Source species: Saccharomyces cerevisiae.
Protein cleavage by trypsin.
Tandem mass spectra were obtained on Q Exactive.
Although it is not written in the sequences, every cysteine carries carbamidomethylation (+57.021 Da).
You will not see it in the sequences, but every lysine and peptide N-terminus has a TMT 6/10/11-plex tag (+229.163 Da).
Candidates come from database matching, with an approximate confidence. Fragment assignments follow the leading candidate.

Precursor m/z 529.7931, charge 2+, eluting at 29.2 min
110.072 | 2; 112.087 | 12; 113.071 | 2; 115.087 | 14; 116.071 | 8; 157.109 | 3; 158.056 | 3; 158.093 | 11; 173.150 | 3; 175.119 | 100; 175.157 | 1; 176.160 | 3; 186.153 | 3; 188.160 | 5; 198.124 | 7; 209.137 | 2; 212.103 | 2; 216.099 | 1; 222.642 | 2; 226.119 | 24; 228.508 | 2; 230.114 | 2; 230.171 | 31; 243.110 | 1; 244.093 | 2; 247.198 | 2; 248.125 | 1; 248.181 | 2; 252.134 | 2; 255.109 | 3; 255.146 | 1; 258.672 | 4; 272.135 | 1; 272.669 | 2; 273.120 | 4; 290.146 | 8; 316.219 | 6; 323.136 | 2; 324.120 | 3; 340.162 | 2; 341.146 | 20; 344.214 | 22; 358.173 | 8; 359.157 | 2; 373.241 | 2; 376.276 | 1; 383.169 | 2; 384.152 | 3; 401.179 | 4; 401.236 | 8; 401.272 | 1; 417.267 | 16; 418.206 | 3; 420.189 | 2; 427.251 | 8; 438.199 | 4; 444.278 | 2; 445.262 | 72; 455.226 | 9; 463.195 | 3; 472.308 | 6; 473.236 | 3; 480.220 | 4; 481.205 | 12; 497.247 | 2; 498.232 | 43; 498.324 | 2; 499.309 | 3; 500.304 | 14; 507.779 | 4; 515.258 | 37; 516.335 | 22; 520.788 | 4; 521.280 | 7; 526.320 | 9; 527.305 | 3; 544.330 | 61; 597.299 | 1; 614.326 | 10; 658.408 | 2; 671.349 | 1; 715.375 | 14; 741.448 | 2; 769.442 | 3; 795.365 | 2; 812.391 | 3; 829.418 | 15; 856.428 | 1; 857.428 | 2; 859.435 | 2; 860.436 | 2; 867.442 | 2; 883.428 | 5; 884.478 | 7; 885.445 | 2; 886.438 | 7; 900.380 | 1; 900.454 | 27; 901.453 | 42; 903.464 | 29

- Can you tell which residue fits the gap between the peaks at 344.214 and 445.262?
  The observed gap, 101.048, agrees with the residue mass of threonine (T), 101.048.

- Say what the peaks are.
  112.09 [imm. R-NH3], 157.11 [y1-H2O], 158.09 [y1-NH3], 175.12 [y1], 198.12 [int. PQ-CO], 216.10 [int. QD-CO], 226.12 [int. PQ], 230.17 [intact tag], 244.09 [int. QD], 272.14 [y2-H2O], 273.12 [y2-NH3], 290.15 [y2], 316.22 [a1], 341.15 [int. PQD], 344.21 [b1], 401.18 [y3-NH3], 417.27 [a2], 418.21 [y3], 427.25 [b2-H2O], 445.26 [b2], 497.25 [y4-H2O], 498.23 [y4-NH3], 515.26 [y4], 516.34 [a3], 520.79 [parent-H2O²⁺], 521.28 [parent-NH3²⁺], 526.32 [b3-H2O], 527.31 [b3-NH3], 544.33 [b3], 597.30 [y5-NH3], 614.33 [y5], 715.38 [y6], 741.45 [a5], 769.44 [b5], 867.44 [b6-NH3]

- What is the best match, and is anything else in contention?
  NTVPQDR (very strong)

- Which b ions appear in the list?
  b1, b2, b3 and b5.